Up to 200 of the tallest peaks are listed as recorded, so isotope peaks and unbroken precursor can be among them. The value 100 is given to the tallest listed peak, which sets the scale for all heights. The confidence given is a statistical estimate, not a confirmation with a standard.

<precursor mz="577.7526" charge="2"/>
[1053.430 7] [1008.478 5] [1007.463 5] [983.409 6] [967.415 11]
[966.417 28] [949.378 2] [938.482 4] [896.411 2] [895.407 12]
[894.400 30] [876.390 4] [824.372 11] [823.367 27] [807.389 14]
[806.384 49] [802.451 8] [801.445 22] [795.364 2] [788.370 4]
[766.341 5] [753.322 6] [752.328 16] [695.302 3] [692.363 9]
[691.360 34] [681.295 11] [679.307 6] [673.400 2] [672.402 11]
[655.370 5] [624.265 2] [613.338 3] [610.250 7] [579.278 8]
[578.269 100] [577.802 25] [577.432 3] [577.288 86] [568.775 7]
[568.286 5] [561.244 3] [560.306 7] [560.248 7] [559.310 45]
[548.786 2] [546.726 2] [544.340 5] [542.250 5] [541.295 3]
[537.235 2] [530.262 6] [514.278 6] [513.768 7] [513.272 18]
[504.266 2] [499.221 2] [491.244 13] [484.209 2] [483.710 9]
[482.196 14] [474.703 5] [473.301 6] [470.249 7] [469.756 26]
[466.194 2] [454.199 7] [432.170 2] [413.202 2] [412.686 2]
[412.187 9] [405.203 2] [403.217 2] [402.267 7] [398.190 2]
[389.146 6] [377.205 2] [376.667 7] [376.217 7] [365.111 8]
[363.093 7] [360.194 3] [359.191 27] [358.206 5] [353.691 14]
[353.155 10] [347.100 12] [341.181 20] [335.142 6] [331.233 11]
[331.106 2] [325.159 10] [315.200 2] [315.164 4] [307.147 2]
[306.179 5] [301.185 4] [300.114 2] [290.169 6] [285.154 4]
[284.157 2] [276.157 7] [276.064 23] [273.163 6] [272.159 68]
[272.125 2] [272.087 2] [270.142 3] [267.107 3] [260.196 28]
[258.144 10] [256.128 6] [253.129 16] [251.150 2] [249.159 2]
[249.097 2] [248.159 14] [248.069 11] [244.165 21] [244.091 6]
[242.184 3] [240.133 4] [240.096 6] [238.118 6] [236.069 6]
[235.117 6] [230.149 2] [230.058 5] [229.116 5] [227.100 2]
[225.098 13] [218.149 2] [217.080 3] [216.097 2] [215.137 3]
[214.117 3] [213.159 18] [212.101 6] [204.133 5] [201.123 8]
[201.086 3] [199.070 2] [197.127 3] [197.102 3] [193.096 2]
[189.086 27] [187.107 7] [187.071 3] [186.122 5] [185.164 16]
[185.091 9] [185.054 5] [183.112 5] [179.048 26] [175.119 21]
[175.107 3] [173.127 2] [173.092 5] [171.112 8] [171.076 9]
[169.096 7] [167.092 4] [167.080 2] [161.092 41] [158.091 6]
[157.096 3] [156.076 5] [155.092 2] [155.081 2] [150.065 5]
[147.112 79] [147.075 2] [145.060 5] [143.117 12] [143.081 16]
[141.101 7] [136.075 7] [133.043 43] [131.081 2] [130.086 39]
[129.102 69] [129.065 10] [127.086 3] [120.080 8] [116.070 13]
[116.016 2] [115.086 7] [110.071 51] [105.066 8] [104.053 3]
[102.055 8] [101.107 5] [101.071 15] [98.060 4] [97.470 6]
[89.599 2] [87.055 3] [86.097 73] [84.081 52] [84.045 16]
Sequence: TSC[+57.0215]DLSDQTK
Match probability: 0.99
PTMs: carbamidomethylation on C3 | Precursor error: -1.3 ppm | Share of listed intensity explained: 33% | Precursor neutral mass: 1153.491 Da | Specificity: one end was not made by the enzyme
Peak annotations:
- y1, 147.112
- imm(L/I), 86.097
- y1-H2O, 129.102
- imm(K-NH3), 84.081
- y7, 806.384
- imm(C(cam)), 133.043
- a2, 161.092
- y1-NH3, 130.086
- y6, 691.360
- y8, 966.417
- y3-NH3, 359.191
- b2, 189.086
- imm(Q-NH3), 84.045
- imm(Q), 101.071
- y7+i, 807.389
- y2, 248.159
- y4, 491.244
- y8+i, 967.415
- b2-H2O, 171.076
- y8²⁺, 483.710
- y6+i, 692.363
- internal SC[+57.0215]D, 363.093
- y3, 376.217
- internal C[+57.0215]DL, 389.146
- y3-H2O, 358.206
- imm(K), 101.107
- y8-H2O²⁺, 474.703
- y7-H2O, 788.370
- y5-NH3, 561.244
- y3-NH3+i, 360.194
- y2-H2O, 230.149
- b3-H2O, 331.106
- internal SDQT, 432.170
- y8²⁺+i, 484.209

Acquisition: Source organism: Mus musculus. Experimental condition: genotype: wild type. Proteolytic enzyme: trypsin. Acquired on Q Exactive Plus with HCD.